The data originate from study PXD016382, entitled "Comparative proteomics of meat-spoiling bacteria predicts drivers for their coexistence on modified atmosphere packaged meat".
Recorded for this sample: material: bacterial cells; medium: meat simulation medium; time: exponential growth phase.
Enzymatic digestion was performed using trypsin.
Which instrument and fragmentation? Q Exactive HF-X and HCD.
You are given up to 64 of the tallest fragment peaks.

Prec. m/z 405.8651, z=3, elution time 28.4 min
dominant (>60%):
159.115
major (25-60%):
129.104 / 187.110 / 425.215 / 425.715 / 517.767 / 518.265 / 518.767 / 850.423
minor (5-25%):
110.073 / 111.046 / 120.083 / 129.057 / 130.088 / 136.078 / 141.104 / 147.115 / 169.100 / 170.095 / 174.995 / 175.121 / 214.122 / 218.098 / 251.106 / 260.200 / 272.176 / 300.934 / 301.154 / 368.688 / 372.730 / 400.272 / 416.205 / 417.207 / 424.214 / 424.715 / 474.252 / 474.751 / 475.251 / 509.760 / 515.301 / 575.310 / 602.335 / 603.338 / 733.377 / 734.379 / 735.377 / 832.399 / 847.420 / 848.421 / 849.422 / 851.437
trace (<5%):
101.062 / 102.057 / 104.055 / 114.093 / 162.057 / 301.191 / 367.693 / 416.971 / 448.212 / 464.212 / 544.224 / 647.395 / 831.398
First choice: DYHQPGEEIK (probable)
Modifications: none; Monoisotopic mass: 1214.5568 Da; Explained intensity: 7%; Cleavages seen: 4 of 9; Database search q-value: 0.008; Residues whose order the peaks leave open: D1-Q4, G6-E8
Fragment ions: immonium H (110.073); y1-NH3 (130.088); immonium Y (136.078); y1 (147.115); a2 (251.106); y2 (260.200); b4 (544.224); y5 (575.310)